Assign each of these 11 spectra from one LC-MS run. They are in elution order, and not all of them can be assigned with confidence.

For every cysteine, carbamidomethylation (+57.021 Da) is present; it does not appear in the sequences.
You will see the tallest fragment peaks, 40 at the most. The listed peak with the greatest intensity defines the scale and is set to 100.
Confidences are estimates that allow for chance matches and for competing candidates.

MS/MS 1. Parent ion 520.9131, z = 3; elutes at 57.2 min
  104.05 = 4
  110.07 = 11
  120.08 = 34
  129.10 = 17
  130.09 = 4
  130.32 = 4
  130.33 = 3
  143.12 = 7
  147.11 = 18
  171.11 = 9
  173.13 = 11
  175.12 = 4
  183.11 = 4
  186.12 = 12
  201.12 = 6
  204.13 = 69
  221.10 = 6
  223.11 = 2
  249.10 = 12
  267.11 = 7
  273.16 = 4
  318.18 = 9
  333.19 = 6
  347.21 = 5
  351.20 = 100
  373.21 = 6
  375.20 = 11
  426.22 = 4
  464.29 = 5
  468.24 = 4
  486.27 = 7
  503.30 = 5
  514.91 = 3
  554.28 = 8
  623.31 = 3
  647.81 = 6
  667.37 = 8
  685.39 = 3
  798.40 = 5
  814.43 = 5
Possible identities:
- EHLMDHMLQHNR, 0.90
Modified residues: none; Formula: C64H101N23O19S2; Theoretical neutral mass: 1559.7086 Da; Error: +5.7 ppm; Cleavages seen: 7 of 11; Source protein: WIZ zinc finger (WIZ, A0A8V0XKD4); Residues whose order the peaks leave open: E1-H2, L3-D5, H10-N11
Peak identities: y_1 (175.12) | y_3 (426.22) | y_4 (554.28) | y_5 (667.37) | y_6 (798.40) | y_7^2 (468.24) | y_10^2 (647.81) | b_2 (267.11) | b_2-H2O (249.10) | precursor-H2O^3 (514.91) | immonium M (104.05) | immonium H (110.07)

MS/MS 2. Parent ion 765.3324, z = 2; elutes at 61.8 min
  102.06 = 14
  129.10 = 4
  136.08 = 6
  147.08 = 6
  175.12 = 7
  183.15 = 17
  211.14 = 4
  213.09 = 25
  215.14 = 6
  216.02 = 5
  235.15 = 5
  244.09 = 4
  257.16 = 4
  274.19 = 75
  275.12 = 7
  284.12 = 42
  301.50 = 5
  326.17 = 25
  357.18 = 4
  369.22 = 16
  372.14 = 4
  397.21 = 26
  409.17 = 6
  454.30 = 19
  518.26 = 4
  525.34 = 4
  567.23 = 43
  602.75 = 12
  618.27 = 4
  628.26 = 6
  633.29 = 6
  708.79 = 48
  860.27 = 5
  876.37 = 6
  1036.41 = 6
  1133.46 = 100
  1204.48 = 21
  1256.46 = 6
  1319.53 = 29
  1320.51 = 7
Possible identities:
- LPDAPCNEDEDVR, 0.99
Modified residues: only the fixed ones; Formula: C61H96N18O26S; Theoretical neutral mass: 1528.6464 Da; Error: +2.5 ppm; Cleavages seen: 10 of 12; Source protein: Cholesterol transporter ABCA5 (ABCA5, A0A8V1ANP1); Residues whose order the peaks leave open: N7-E8, E10-D11
Peak identities: y_1 (175.12) | y_2 (274.19) | y_4 (518.26) | y_5 (633.29) | y_7 (876.37) | y_8 (1036.41) | y_9 (1133.46) | y_9^2 (567.23) | y_10 (1204.48) | y_10^2 (602.75) | y_11 (1319.53) | y_12^2 (708.79) | b_2 (211.14) | b_3 (326.17) | b_4 (397.21) | b_11 (1256.46) | y_2-NH3 (257.16) | a_2 (183.15) | a_4 (369.22) | int(PD) (213.09) | int(NE) (244.09) | int(PDA) (284.12) | immonium E (102.06)

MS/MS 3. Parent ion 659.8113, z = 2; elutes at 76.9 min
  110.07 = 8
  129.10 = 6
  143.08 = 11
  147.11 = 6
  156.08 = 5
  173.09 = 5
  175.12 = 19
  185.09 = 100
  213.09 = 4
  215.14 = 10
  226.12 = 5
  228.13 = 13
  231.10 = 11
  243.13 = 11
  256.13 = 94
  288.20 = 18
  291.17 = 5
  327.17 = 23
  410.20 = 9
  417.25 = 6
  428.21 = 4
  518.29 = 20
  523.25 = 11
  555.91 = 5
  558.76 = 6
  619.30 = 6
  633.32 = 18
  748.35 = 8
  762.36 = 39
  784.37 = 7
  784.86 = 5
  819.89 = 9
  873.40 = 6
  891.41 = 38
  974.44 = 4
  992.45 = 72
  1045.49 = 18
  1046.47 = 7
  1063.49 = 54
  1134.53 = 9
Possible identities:
- (ac)-AAAATEEDTELR, 0.99
Modified residues: acetylation on the N-terminus; Formula: C53H87N15O24; Theoretical neutral mass: 1317.6048 Da; Error: +2.4 ppm; Cleavages seen: 10 of 11; Source protein: Centrosomal protein 43 (FGFR1OP, F1P288); Residues whose order the peaks leave open: A1-A2
Peak identities: y_1 (175.12) | y_2 (288.20) | y_3 (417.25) | y_4 (518.29) | y_5 (633.32) | y_6 (762.36) | y_7 (891.41) | y_8 (992.45) | y_9 (1063.49) | y_10 (1134.53) | b_2 (185.09) | b_3 (256.13) | b_4 (327.17) | b_5 (428.21) | y_7-H2O (873.40) | y_8-H2O (974.44) | y_9-H2O (1045.49) | y_9-NH3 (1046.47) | y_9-H2O^2 (523.25) | y_10-H2O^2 (558.76) | b_5-H2O (410.20) | a_3 (228.13) | int(AA) (143.08) | int(AT) (173.09) | int(TE-H2O) (213.09) | int(EL-CO) (215.14) | int(TE) (231.10) | int(EL) (243.13)

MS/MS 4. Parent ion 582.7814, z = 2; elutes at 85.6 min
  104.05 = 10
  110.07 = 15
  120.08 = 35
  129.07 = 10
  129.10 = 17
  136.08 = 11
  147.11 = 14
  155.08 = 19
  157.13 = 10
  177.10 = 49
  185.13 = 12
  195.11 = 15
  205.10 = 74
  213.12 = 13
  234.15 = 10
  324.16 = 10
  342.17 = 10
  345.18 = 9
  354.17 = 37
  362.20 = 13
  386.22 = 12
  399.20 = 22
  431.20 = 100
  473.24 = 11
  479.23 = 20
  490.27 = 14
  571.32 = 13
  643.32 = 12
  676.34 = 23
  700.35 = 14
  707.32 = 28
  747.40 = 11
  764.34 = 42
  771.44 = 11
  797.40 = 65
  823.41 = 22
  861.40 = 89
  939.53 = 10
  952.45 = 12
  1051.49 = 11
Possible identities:
- GFVPGPMGGAM(ox)K, 0.95
Modified residues: oxidation on M11; Formula: C51H81N13O14S2; Theoretical neutral mass: 1163.5467 Da; Error: +1.3 ppm; Cleavages seen: 6 of 11; Source protein: Myelin expression factor 2 (MYEF2, A0A8V0Z5S9); Residues whose order the peaks leave open: G1-F2, P6-M7, G8-M11
Peak identities: y_1 (147.11) | y_5 (479.23) | y_7 (707.32) | y_7^2 (354.17) | y_8 (764.34) | y_9 (861.40) | y_9^2 (431.20) | b_2 (205.10) | y_1-H2O (129.10) | y_7-CH4SO (643.32) | y_8-CH4SO (700.35) | y_9-CH4SO (797.40) | y_9-CH4SO^2 (399.20) | a_2 (177.10) | int(GA) (129.07) | int(PG) (155.08) | immonium M (104.05) | immonium F (120.08)

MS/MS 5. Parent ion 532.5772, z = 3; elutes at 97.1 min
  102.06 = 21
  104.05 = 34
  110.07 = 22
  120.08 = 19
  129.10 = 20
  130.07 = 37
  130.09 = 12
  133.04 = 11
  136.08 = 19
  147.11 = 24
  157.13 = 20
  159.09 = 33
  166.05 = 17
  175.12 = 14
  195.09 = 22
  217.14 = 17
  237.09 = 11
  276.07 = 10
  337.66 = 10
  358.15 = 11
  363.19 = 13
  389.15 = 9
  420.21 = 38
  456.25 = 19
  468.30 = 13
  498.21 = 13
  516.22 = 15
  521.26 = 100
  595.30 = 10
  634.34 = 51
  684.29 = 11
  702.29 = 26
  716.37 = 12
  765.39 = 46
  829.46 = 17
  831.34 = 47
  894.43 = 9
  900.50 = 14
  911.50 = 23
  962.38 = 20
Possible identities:
- GHYGTWEMITGSEK, 0.99
Modified residues: none; Formula: C70H102N18O23S; Theoretical neutral mass: 1594.7086 Da; Error: +0.7 ppm; Cleavages seen: 10 of 13; Residues whose order the peaks leave open: G1-H2, G4-T5, S12-E13
Peak identities: y_1 (147.11) | y_3 (363.19) | y_4 (420.21) | y_5 (521.26) | y_6 (634.34) | y_7 (765.39) | y_8 (894.43) | b_2 (195.09) | b_3 (358.15) | b_5 (516.22) | b_6 (702.29) | b_7 (831.34) | b_8 (962.38) | y_1-H2O (129.10) | y_1-NH3 (130.09) | y_2-NH3^2 (130.07) | b_5-H2O (498.21) | b_6-H2O (684.29) | immonium E (102.06) | immonium M (104.05) | immonium H (110.07) | immonium Y (136.08) | immonium W (159.09)

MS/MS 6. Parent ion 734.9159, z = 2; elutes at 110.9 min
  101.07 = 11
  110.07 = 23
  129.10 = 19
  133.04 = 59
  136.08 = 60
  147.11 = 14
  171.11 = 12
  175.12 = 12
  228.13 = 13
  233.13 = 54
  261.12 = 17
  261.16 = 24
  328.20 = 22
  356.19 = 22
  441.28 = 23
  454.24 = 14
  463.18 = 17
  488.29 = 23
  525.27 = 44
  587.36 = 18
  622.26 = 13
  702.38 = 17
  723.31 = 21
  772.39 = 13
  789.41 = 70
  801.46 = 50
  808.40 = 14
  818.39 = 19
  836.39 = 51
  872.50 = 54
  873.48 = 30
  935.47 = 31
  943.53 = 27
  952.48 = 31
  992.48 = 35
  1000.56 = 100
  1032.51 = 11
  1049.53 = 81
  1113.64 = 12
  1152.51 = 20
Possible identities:
- LGAGGLGAAGSIQAAVR, 0.90
Modified residues: none; Formula: C62H109N21O20; Theoretical neutral mass: 1467.8158 Da; Error: +1.0 ppm; Cleavages seen: 7 of 16; Source protein: HECT-type E3 ubiquitin transferase (LOC100859273, A0A8V0X7N6); Residues whose order the peaks leave open: L1-G2, A3-G5, G10-V16
Peak identities: y_1 (175.12) | y_8 (801.46) | y_9 (872.50) | y_10 (943.53) | y_11 (1000.56) | y_12 (1113.64) | b_2 (171.11) | b_5 (356.19) | y_3-NH3 (328.20) | int(GGL) (228.13) | immonium Q (101.07)
Probable second peptide in the scan: YGTHYTLVGCPYSDVNLNK/3 at m/z 734.35, with y_1 (147.11) | y_2 (261.16) | y_4 (488.29) | y_5 (587.36) | b_5 (622.26) | y_6 (702.38) | b_6 (723.31) | y_7 (789.41) | b_7 (836.39) | b_8 (935.47) | y_8 (952.48) | b_9 (992.48) | y_9 (1049.53) | b_10 (1152.51)

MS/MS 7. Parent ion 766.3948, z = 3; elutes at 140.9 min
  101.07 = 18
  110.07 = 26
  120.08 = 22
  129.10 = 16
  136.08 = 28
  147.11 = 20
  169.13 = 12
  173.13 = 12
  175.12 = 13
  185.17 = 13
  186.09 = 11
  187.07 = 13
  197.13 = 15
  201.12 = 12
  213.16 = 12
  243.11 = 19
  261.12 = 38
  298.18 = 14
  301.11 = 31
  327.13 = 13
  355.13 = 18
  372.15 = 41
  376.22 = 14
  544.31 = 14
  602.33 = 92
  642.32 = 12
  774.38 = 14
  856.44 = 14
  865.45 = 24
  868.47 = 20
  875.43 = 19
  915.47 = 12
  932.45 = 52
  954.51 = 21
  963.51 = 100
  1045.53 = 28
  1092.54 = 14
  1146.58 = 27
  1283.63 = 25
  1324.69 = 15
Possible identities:
- ADGQPVTVFVHTLGTGDPTGTAR, 0.90
Modified residues: none; Formula: C99H157N29O34; Theoretical neutral mass: 2296.1448 Da; Error: +7.7 ppm; Cleavages seen: 12 of 22; Source protein: N-terminal kinase-like protein (SCYL1, A0A8V0X7W2); Residues whose order the peaks leave open: A1-D2, G3-Q4, P5-V6, T7-F9, G16-D17, P18-A22
Peak identities: y_1 (175.12) | y_6 (602.33) | y_8 (774.38) | y_9 (875.43) | y_10 (932.45) | y_11 (1045.53) | y_12 (1146.58) | y_13 (1283.63) | y_13^2 (642.32) | y_17^2 (865.45) | y_19^2 (963.51) | b_2 (187.07) | b_4 (372.15) | b_9 (915.47) | y_17-H2O^2 (856.44) | y_19-H2O^2 (954.51) | b_4-NH3 (355.13) | int(PV-CO) (169.13) | int(VT-CO) (173.13) | int(GQ) (186.09) | int(PV) (197.13) | int(VT) (201.12) | int(PVT) (298.18) | int(DGQ) (301.11) | int(PVTVF) (544.31) | immonium Q (101.07) | immonium H (110.07) | immonium F (120.08)

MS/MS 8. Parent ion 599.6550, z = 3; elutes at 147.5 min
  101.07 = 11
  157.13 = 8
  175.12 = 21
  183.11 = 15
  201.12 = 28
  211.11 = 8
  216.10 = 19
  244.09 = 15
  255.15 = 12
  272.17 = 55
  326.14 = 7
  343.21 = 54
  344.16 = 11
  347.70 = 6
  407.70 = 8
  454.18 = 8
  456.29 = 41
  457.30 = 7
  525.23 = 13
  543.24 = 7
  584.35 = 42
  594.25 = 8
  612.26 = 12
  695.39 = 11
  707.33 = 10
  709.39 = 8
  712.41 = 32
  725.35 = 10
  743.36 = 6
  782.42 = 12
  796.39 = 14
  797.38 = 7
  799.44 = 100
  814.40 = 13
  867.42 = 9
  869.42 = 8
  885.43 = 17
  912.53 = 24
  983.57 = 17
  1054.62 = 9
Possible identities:
- EVDQASLAAISQQLAPR, 0.99
Modified residues: none; Formula: C76H129N23O27; Theoretical neutral mass: 1795.9428 Da; Error: +0.2 ppm; Cleavages seen: 11 of 16; Source protein: Talin-1 (TLN1, P54939); Residues whose order the peaks leave open: E1-A5, S6-L7
Peak identities: y_1 (175.12) | y_2 (272.17) | y_3 (343.21) | y_4 (456.29) | y_5 (584.35) | y_6 (712.41) | y_7 (799.44) | y_8 (912.53) | y_9 (983.57) | b_5 (543.24) | b_7 (743.36) | b_8 (814.40) | b_9 (885.43) | y_2-NH3 (255.15) | y_6-NH3 (695.39) | y_7-NH3 (782.42) | b_2-H2O (211.11) | b_3-H2O (326.14) | b_5-H2O (525.23) | b_6-H2O (612.26) | b_7-H2O (725.35) | b_8-H2O (796.39) | b_8-NH3 (797.38) | b_9-H2O (867.42) | a_2 (201.12) | int(SQ) (216.10) | int(DQ) (244.09) | int(SQQ) (344.16) | immonium Q (101.07)

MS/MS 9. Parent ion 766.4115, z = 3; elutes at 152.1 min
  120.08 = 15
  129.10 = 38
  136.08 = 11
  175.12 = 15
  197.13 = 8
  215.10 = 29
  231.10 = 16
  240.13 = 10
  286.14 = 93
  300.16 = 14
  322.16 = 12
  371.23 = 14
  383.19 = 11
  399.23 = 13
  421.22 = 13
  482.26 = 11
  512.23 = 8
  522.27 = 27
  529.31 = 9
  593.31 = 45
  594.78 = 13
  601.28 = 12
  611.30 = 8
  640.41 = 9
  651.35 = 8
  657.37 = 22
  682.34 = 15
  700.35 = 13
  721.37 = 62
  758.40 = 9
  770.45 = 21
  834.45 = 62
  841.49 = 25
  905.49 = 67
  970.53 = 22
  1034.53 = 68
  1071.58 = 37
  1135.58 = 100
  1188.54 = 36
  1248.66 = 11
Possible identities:
- KGEILVIVEKPEEQWWSAR, 0.60
Peak identities: y_1 (175.12) | y_9 (1188.54) | y_9^2 (594.78) | b_6 (640.41)
Probable second peptide in the scan: VDALTEALQATVM(ox)R/2 at m/z 767.40, with b_2 (215.10) | b_3 (286.14) | y_2 (322.16) | b_4 (399.23) | y_3 (421.22) | y_4 (522.27) | y_5 (593.31) | b_7 (700.35) | y_6 (721.37) | y_7 (834.45) | y_8 (905.49) | y_9 (1034.53) | y_10 (1135.58) | y_11 (1248.66)

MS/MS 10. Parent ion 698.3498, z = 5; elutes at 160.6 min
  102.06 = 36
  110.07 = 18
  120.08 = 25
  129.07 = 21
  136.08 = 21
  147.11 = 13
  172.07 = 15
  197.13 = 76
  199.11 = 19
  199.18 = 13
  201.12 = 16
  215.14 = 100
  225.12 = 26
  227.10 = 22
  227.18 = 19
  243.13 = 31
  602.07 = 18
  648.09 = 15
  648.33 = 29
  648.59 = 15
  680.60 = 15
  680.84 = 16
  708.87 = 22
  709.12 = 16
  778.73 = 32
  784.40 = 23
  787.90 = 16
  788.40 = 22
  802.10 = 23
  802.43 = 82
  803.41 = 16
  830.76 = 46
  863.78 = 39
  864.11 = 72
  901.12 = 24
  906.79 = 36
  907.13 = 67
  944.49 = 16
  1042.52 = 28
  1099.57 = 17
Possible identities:
- EIENGNLEVGVHIADVSHFIRPGNALDEESAR, 0.90
Modified residues: none; Formula: C149H235N45O52; Theoretical neutral mass: 3486.7128 Da; Error: -0.0 ppm; Cleavages seen: 8 of 31; Source protein: DIS3 homolog, exosome endoribonuclease and 3'-5' exoribonuclease (DIS3, A0A8V0X405); Residues whose order the peaks leave open: E1-I2, E3-N6, G10-V11, H12-I13, A14-H18, F19-R32
Peak identities: y_14^2 (787.90) | y_19^2 (1042.52) | y_21^3 (778.73) | y_23^3 (830.76) | y_24^3 (863.78) | y_25^3 (906.79) | y_26^3 (944.49) | b_2 (243.13) | b_2-H2O (225.12) | a_1 (102.06) | a_2 (215.14) | immonium H (110.07) | immonium F (120.08) | y_14^2 isotope (788.40) | y_24^3 isotope (864.11) | y_25^3 isotope (907.13)

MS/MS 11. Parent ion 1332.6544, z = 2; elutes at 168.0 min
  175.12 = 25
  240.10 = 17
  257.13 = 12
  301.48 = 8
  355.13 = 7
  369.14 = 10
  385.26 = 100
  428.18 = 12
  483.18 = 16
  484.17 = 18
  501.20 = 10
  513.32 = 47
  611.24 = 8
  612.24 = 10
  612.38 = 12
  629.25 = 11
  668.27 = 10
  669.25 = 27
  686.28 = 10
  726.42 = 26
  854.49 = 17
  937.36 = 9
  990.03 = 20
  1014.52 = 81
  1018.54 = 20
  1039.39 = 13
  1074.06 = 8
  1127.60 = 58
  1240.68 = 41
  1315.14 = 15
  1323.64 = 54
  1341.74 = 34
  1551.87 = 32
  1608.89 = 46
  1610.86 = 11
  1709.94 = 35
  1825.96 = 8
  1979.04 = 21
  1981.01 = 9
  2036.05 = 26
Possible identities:
- QQEDQGPGDTGPLTIICQNVQPLR, 0.99
Modified residues: only the fixed ones; Formula: C111H182N34O40S; Theoretical neutral mass: 2663.2973 Da; Error: -1.2 ppm; Cleavages seen: 17 of 23; Source protein: Ubiquitin associated and SH3 domain containing B (UBASH3B, A0A8V1ABG4); Residues whose order the peaks leave open: E3-D4, P7-D9, P12-L13, P22-L23
Peak identities: y_1 (175.12) | y_3 (385.26) | y_4 (513.32) | y_5 (612.38) | y_6 (726.42) | y_7 (854.49) | y_8 (1014.52) | y_9 (1127.60) | y_10 (1240.68) | y_11 (1341.74) | y_13 (1551.87) | y_14 (1608.89) | y_15 (1709.94) | y_18 (1979.04) | y_18^2 (990.03) | y_19 (2036.05) | y_19^2 (1018.54) | b_2 (257.13) | b_4 (501.20) | b_5 (629.25) | b_6 (686.28) | b_2-NH3 (240.10) | b_3-NH3 (369.14) | b_4-H2O (483.18) | b_4-NH3 (484.17) | b_5-H2O (611.24) | b_6-H2O (668.27) | b_6-NH3 (669.25) | b_9-H2O (937.36) | b_10-NH3 (1039.39) | precursor-H2O^2 (1323.64) | int(PGDTG) (428.18)

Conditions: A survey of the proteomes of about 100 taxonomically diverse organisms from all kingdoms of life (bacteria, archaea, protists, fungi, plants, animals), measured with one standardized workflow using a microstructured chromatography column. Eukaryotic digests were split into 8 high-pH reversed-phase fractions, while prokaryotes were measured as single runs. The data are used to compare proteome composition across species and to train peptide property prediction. Sample conditions: organism: Gallus gallus; fraction: high-pH fraction 7. Peptides were generated by digestion with trypsin. Instrument and fragmentation method: Q Exactive, HCD.